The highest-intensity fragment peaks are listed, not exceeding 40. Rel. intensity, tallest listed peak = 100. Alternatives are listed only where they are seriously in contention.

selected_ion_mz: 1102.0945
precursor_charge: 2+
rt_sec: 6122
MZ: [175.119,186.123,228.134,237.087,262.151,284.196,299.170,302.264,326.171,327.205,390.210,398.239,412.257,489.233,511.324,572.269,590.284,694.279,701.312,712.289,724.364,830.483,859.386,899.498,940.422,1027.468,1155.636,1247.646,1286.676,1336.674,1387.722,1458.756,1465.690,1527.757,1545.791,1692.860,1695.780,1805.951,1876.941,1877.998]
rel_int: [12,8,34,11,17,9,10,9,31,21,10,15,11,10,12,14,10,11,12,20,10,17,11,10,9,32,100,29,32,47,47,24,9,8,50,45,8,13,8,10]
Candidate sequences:
* VQVALFSATMPLDVLEVTNR | 99%
Precursor mass error: +1.2 ppm
Bonds covered: 11 of 19
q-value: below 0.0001
Order taken from the database: V1-Q2, P11-V17, T18-N19
What each peak is:
m/z 175.119: y1
m/z 228.134: b2
m/z 284.196: internal-VAL
m/z 299.170: internal-QVA
m/z 326.171: internal-PLD
m/z 327.205: b3
m/z 390.210: y3
m/z 398.239: b4
m/z 412.257: internal-QVAL
m/z 511.324: b5
m/z 899.498: b9-H2O
m/z 1155.636: y10
m/z 1286.676: y11
m/z 1387.722: y12
m/z 1458.756: y13
m/z 1545.791: y14
m/z 1692.860: y15
m/z 1805.951: y16

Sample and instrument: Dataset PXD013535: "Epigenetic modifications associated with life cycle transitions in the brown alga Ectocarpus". The sample is from Ectocarpus siliculosus. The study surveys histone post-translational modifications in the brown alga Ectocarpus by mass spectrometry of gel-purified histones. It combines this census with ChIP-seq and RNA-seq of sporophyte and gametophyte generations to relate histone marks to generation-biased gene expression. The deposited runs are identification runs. Sample details: strain: Ec32; material: histones from isolated nuclei; extract: acid-extracted histones, SDS-PAGE gel band, protease digest. Protein digestion was performed with trypsin. Instrument = Q Exactive HF-X; fragmentation = HCD.